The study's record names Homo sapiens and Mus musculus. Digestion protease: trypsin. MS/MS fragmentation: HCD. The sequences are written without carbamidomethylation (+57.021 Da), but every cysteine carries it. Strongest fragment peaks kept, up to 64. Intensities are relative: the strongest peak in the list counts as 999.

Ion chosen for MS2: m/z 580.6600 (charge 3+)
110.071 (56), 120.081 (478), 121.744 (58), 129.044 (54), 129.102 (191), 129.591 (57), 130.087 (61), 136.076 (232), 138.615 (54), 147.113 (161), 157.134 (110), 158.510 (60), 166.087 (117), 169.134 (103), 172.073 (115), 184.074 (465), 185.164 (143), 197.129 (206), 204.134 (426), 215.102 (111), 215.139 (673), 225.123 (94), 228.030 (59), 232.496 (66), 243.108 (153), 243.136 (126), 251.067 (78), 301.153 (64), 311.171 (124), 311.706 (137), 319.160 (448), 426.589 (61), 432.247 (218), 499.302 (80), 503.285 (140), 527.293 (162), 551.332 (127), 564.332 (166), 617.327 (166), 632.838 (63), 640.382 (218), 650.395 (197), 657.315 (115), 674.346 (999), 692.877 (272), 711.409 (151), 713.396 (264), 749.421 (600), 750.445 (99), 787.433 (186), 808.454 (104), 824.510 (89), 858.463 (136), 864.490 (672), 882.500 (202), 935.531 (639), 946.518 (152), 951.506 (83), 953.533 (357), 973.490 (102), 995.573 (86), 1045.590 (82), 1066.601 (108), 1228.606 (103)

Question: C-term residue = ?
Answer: Residue: lysine (K).

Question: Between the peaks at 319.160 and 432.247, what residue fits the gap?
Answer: Delta = 113.087; match: leucine or isoleucine (L/I) (residue mass 113.084).

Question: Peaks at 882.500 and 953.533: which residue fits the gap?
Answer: The peaks are 71.033 apart, matching alanine (A) with residue mass 71.037.

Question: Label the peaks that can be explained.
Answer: 147.113 (y1 +K); 204.134 (y2 +G); 319.160 (y3 +D); 432.247 (y4 +I); 503.285 (y5 +A); 617.327 (y6 +N); 674.346 (y7 +G); 787.433 (y8 +L); 858.463 (y9 +A); 973.490 (y10 +D); 692.877 (y14++); 749.421 (y15++ +L); 243.136 (b2 +EL); 882.500 (b8); 953.533 (b9 +A); 711.409 (b14++); 129.102 (y1-H2O); 130.087 (y1-NH3); 301.153 (y3-H2O); 657.315 (y7-NH3); 225.123 (b2-H2O); 551.332 (b5-H2O); 650.395 (b6-H2O); 750.445 (b7-NH3); 864.490 (b8-H2O); 935.531 (b9-H2O); 215.139 (a2); 172.073 (internal GN); 215.102 (internal VD); 243.108 (internal GNA)

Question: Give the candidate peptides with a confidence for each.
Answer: ELLGRVVDALGNAIDGK (prob. 0.99)

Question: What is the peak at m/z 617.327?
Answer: The identity of the m/z 617.327 peak is y6: the last 6 residues (NAIDGK), charge 1+.

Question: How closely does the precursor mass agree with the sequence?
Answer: Calculation gives m/z 580.6599, hence an error of +0.2 ppm.

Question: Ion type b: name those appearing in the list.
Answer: b2, b8, b9 and b14.

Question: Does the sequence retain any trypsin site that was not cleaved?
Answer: 1 altogether: after R5.